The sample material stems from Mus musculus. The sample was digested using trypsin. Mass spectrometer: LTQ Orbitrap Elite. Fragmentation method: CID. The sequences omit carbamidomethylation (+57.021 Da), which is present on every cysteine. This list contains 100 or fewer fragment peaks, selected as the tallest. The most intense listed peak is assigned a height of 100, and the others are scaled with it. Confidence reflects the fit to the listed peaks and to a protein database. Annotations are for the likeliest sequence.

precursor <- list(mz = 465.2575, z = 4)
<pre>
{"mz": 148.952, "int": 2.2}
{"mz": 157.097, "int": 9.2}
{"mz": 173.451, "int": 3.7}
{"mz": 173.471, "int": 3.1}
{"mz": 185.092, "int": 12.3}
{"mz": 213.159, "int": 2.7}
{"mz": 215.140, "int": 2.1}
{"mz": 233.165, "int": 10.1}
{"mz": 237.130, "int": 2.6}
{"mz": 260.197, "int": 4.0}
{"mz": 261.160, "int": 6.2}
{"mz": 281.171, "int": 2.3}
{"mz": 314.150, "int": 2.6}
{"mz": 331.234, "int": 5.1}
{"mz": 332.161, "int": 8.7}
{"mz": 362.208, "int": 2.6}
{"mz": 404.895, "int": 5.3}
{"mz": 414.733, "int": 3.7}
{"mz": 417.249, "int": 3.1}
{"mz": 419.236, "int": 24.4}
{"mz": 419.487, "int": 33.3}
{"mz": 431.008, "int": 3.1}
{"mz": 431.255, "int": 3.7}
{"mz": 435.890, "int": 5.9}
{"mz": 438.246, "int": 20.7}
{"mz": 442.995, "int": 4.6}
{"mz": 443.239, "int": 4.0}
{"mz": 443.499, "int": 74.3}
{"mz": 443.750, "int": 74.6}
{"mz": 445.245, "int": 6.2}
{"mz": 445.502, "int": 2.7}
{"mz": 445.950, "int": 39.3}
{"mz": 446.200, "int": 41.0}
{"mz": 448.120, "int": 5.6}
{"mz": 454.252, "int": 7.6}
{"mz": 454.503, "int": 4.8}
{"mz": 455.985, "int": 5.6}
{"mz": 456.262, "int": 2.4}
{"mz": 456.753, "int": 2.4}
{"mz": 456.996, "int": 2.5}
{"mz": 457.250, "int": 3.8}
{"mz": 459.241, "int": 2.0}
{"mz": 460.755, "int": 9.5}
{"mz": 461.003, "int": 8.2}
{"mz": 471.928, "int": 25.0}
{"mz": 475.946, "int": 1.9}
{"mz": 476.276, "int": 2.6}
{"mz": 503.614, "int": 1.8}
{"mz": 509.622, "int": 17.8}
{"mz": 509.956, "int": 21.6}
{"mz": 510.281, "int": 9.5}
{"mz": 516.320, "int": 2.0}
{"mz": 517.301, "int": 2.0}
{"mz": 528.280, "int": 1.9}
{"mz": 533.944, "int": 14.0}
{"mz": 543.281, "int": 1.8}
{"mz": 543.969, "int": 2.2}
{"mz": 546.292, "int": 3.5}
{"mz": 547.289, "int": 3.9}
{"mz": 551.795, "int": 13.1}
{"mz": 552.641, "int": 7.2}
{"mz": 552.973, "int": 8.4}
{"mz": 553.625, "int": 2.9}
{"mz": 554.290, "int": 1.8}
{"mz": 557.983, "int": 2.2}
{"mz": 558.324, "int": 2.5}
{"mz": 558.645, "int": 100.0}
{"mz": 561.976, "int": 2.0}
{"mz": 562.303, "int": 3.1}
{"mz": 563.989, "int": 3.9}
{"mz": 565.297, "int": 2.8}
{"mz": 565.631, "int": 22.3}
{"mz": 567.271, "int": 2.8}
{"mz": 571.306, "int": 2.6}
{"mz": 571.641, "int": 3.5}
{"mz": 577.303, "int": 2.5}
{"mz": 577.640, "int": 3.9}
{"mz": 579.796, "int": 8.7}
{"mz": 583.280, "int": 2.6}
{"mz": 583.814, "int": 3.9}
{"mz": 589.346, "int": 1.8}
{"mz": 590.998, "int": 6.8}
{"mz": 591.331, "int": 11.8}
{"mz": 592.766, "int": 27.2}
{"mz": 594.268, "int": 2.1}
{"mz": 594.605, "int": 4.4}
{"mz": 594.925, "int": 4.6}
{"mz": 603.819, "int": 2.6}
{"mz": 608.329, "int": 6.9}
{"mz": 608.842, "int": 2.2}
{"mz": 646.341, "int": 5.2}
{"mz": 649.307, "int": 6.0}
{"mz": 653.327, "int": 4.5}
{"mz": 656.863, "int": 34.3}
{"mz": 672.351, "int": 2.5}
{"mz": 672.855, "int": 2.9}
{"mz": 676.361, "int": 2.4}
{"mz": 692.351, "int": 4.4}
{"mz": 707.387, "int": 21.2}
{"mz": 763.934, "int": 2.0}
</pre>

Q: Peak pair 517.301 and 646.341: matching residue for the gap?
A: The two peaks differ by 129.040; this matches glutamate (E), residue mass 129.043.

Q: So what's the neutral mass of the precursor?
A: Applying (m/z − 1.00728) × 4 yields 1857.001 Da.

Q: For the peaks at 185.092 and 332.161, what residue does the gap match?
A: Measured gap 147.069 versus residue mass 147.068: a match to phenylalanine (F).

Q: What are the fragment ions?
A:
157.097 → a2
185.092 → b2
314.150 → b3-H2O
331.234 → y3
332.161 → b3
362.208 → int(FIT)
404.895 → b11³⁺
417.249 → a4
419.236 → y15⁴⁺
419.487 → y15⁴⁺ isotope
438.246 → y12³⁺
443.499 → y16⁴⁺
443.750 → y16⁴⁺ isotope
445.245 → b4
457.250 → int(GRKD)
460.755 → p-H2O⁴⁺
461.003 → p-NH3⁴⁺
471.928 → y13³⁺
476.276 → b9-H2O²⁺
509.622 → y14³⁺
509.956 → y14³⁺ isotope
517.301 → y5
528.280 → b5-H2O
543.281 → y10-NH3²⁺
546.292 → b5
551.795 → y10²⁺
558.645 → y15³⁺
571.306 → b16³⁺
571.641 → b16³⁺ isotope
590.998 → y16³⁺
591.331 → y16³⁺ isotope
646.341 → y6
656.863 → y12²⁺
707.387 → y13²⁺
763.934 → y14²⁺

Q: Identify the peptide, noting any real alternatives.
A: SPFITPIGRKDEADLAK
P(correct): 99%